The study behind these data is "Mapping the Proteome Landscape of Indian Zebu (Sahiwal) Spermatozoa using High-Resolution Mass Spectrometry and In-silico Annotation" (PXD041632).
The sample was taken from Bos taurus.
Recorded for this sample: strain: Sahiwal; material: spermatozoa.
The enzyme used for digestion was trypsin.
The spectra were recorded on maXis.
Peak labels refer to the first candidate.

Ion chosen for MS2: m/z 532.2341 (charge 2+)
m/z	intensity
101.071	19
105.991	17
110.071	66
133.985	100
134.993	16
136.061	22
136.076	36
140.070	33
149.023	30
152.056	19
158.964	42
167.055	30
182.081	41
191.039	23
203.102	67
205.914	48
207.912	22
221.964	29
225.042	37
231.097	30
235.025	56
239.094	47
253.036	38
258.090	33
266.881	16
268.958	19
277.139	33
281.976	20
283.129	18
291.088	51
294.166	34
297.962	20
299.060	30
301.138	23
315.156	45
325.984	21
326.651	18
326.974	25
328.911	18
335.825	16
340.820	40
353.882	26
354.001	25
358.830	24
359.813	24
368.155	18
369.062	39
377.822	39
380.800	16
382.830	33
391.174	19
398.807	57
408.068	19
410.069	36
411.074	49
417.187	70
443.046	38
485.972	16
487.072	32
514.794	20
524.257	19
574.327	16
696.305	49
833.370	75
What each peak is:
m/z 182.081: y1+ +Y
m/z 283.129: y2+ +T
m/z 696.305: y5+ +RPC[Carbamidomethyl]
m/z 833.370: y6+ +H
m/z 417.187: y6++
m/z 231.097: b2+ +TE
m/z 368.155: b3+ +H
m/z 524.257: b4+ +R
m/z 391.174: b6++ +PC[Carbamidomethyl]
m/z 203.102: a2+
m/z 110.071: imm H
m/z 136.076: imm Y
What it could be:
1. TEHRPC[Carbamidomethyl]TY (confidence 95%)
PTMs: carbamidomethylation on C6; Molecular formula: C44H66N14O15S; Calculated mass: 1062.4553 Da; Mass error: -1.5 ppm; Matched intensity: 24%; Taxon: Bos taurus; Neutral mass: 1062.454 Da; Termini: one end was not made by the enzyme; Stretches of unproven order: T1-E2, P5-C6